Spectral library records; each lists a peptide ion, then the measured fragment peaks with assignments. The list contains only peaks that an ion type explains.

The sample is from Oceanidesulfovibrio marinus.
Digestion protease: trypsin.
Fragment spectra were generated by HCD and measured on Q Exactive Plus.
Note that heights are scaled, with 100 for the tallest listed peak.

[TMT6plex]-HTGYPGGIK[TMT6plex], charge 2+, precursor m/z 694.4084
1) 110.072 (9) H immonium
2) 136.076 (6) Y immonium
3) 230.170 (100) tag ion
4) 339.233 (15) a1
5) 367.228 (55) b1
6) 376.275 (43) y1
7) 468.276 (15) b2
8) 489.359 (5) y2
9) 525.299 (12) b3
10) 603.403 (6) y4
11) 660.365 (21) a4
12) 685.404 (43) prec-H2O^2
13) 688.361 (45) b4
14) 700.455 (92) y5
15) 863.524 (9) y6
16) 899.459 (6) b7
17) 920.542 (19) y7
18) 984.548 (4) a8
19) 1012.541 (7) b8
20) 1021.587 (36) y8
Confidence: 99%

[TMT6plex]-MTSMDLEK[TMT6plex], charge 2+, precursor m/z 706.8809
1) 230.170 (100) tag ion
2) 333.215 (14) a1
3) 361.210 (28) b1
4) 376.275 (52) y1
5) 462.257 (12) b2
6) 505.318 (12) y2
7) 549.290 (10) b3
8) 618.401 (47) y3
9) 697.873 (19) prec-H2O^2
10) 733.429 (9) y4
11) 795.357 (39) b5
12) 864.468 (7) y5
13) 908.441 (8) b6
14) 951.496 (10) y6
15) 1037.482 (14) b7
16) 1052.549 (21) y7
Confidence: 99%

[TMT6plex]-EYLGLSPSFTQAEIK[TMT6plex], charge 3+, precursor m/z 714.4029
1) 101.071 (9) Q immonium
2) 120.081 (64) F immonium
3) 136.076 (14) Y immonium
4) 157.097 (8) internal SP-CO
5) 167.081 (16) internal SP-H2O
6) 185.092 (16) internal SP
7) 230.113 (17) internal TQ
8) 230.170 (40) tag ion
9) 249.123 (7) internal FT
10) 314.150 (13) internal PSF-H2O
11) 332.160 (5) internal PSF
12) 359.212 (8) b1
13) 376.275 (100) y1
14) 400.247 (6) y5-H2O^2
15) 433.208 (7) internal PSFT
16) 489.359 (62) y2
17) 522.275 (12) b2
18) 561.265 (6) internal PSFTQ
19) 600.392 (8) y3-H2O
20) 618.402 (56) y3
21) 635.359 (19) b3
22) 689.439 (63) y4
23) 692.381 (30) b4
24) 777.472 (8) a5
25) 800.472 (8) y5-NH3
26) 805.466 (52) b5
27) 817.498 (17) y5
28) 864.504 (6) a6
29) 874.488 (15) b6-H2O
30) 892.497 (75) b6
31) 918.546 (12) y6
32) 1058.572 (17) b8-H2O
33) 1076.581 (12) b8
Confidence: 99%

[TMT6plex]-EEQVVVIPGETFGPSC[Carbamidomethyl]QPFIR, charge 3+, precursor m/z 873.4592
1) 120.081 (10) F immonium
2) 155.081 (18) internal PG
3) 175.119 (31) y1
4) 230.170 (13) tag ion
5) 284.123 (33) internal PGE
6) 288.202 (4) y2
7) 331.217 (4) a1
8) 357.175 (3) internal EQV
9) 385.171 (20) internal PGET
10) 460.265 (3) a2
11) 488.254 (4) b2
12) 502.752 (16) y8^2
13) 515.297 (3) y4-NH3
14) 531.262 (7) y9^2
15) 532.237 (4) internal PGETF
16) 532.323 (28) y4
17) 589.260 (5) internal PGETFG
18) 616.313 (19) b3
19) 660.382 (7) y5
20) 687.386 (4) a4
21) 715.381 (57) b4
22) 787.873 (5) y14-H2O^2
23) 788.374 (6) y14-H2O^2 M+1
24) 796.879 (17) y14^2
25) 797.379 (19) y14^2 M+1
26) 814.449 (74) b5
27) 820.411 (7) y6
28) 885.523 (3) a6
29) 907.441 (6) y7
30) 913.517 (100) b6
31) 998.610 (4) a7
32) 1004.496 (37) y8
33) 1026.602 (71) b7
34) 1061.520 (48) y9
35) 1208.585 (16) y10
36) 1309.630 (9) y11
37) 1495.699 (4) y13
38) 1592.749 (33) y14
Confidence: 99%

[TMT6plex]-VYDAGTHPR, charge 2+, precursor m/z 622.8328
1) 110.071 (28) H immonium
2) 112.087 (18) R-NH3 immonium
3) 136.076 (7) Y immonium
4) 157.108 (7) y1-H2O
5) 158.092 (11) y1-NH3
6) 175.119 (60) y1
7) 230.170 (77) tag ion
8) 255.144 (35) y2-NH3
9) 272.171 (36) y2
10) 301.243 (27) a1
11) 329.238 (41) b1
12) 409.230 (14) y3
13) 492.302 (8) b2
14) 607.328 (91) b3
15) 613.825 (29) prec-H2O^2
16) 614.322 (42) prec-NH3^2
17) 638.336 (100) y6
18) 753.367 (13) y7
19) 836.437 (21) b6
20) 916.426 (28) y8
21) 973.493 (16) b7
Confidence: 99%